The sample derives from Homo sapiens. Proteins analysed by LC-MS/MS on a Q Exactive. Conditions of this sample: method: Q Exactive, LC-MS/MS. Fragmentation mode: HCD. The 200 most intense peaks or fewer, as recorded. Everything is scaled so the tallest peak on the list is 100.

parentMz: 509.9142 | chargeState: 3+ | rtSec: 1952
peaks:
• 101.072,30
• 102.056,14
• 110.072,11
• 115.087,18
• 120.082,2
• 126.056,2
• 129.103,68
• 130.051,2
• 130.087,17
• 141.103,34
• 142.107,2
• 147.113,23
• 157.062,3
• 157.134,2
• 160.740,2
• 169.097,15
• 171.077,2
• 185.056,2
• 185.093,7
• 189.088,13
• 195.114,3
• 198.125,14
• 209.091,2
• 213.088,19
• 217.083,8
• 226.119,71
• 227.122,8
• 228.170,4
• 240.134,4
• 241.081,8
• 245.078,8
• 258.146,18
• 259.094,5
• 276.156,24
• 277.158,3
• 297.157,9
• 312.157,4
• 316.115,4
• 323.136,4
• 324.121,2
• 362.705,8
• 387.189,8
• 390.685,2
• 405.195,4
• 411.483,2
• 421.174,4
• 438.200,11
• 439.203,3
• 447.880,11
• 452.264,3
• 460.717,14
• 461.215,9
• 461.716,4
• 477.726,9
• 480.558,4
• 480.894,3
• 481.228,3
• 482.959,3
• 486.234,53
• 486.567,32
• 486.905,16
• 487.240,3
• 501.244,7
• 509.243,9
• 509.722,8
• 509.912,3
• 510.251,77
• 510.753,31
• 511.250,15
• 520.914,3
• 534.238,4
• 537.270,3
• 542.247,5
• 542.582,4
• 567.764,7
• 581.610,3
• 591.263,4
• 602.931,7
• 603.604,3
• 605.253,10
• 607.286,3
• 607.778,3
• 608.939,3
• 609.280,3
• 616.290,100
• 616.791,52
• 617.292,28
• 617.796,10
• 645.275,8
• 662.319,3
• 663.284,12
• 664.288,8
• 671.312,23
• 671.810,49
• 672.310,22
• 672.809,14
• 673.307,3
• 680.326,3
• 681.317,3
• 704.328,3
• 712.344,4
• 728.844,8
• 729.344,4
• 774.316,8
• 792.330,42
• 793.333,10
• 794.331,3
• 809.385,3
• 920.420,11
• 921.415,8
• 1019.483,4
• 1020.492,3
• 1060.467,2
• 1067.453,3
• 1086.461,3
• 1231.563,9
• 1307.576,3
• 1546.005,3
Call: APQPDVKEEEEEK (confidence 99%)
Modified residues: none; Formula: C64H102N16O27; Calculated monoisotopic mass: 1526.7100 Da; Error: +7.0 ppm; Matched intensity: 74%; From protein: Calnexin (CANX, P27824); Protein positions: 519-531; Order not fixed by the main ion series: none
Peak annotations:
616.290,y10 2+
226.119,PQ internal
129.103,y1-H2O
486.234,y12 3+
616.791,y10 2+ iso1
671.810,y11-NH3 2+
792.330,y6
141.103,a2
486.567,y12 3+ iso1
101.072,imm(Q)
617.292,y10 2+ iso2
276.156,y2
147.113,y1
671.312,y11-H2O 2+
672.310,y11-NH3 2+ iso1
213.088,PD internal
258.146,y2-H2O
130.087,y1-NH3
486.905,y12 3+ iso2
169.097,b2
672.809,y11-NH3 2+ iso2
460.717,y7 2+
198.125,PQ-CO internal
102.056,imm(E)
663.284,y5
920.420,y7
438.200,PQPD internal
793.333,y6 iso1
617.796,y10 2+ iso3
1231.563,y10
297.157,b3
461.215,y7 2+ iso1
227.122,PQ internal iso1
664.288,y5 iso1
241.081,EE-H2O internal
921.415,y7 iso1
645.275,y5-H2O
774.316,y6-H2O
387.189,y3-H2O
728.844,y12 2+
501.244,y8-H2O 2+
567.764,y9 2+
185.093,PD-CO internal
259.094,EE internal
461.716,y7 2+ iso2
729.344,y12 2+ iso1
312.157,PDV internal
1019.483,y8
323.136,y5-H2O 2+
534.238,y4
228.170,VK internal
405.195,y3
673.307,y11-NH3 2+ iso3
794.331,y6 iso2
1020.492,y8 iso1
509.912,parent 3+
680.326,y11 2+
487.240,y12 3+ iso3
607.778,y10-NH3 2+
277.158,y2 iso1
607.286,y10-H2O 2+
439.203,PQPD internal iso1
537.270,PQPDV internal
142.107,a2 iso1